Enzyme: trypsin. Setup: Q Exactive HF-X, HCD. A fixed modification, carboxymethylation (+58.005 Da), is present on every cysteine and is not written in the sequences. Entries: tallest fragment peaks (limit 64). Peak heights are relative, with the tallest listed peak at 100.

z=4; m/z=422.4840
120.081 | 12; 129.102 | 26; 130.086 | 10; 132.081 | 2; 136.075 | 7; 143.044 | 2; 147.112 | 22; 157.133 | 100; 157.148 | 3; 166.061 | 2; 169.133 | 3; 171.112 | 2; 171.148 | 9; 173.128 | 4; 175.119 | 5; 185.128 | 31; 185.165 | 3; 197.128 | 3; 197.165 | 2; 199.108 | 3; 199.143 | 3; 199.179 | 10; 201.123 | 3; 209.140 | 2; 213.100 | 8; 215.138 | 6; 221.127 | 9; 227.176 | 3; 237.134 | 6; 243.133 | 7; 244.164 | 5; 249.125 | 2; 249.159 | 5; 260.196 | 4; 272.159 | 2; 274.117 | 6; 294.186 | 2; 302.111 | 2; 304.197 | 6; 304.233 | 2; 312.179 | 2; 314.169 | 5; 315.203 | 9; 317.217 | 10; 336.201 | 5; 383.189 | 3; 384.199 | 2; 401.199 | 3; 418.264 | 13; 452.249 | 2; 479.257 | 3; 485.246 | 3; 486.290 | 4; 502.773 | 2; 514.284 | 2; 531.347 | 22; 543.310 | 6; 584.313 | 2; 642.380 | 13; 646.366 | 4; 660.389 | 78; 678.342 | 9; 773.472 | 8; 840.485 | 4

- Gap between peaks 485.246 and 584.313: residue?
  The separation is 99.067, consistent with valine (V) at residue mass 99.068.

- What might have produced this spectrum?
  * TFVHVVPTKPEGTFK [99%]

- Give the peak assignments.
  - F immonium, 120.08
- y1-H2O, 129.10
- y1-NH3, 130.09
- y1, 147.11
- a2, 221.13
- b4++, 243.13
- b2, 249.13
- y2, 294.19
- y4, 452.25
- b4, 485.25
- y9++, 502.77
- b14+++, 514.28
- y10-H2O++, 543.31
- b5, 584.31
- y6, 678.34
Apparently also in the isolation window: ALELTGLK [z=2] - b2 185.13, y2 260.20, b3 314.17, y3 317.22, y4 418.26, y5 531.35, y6 660.39, y7 773.47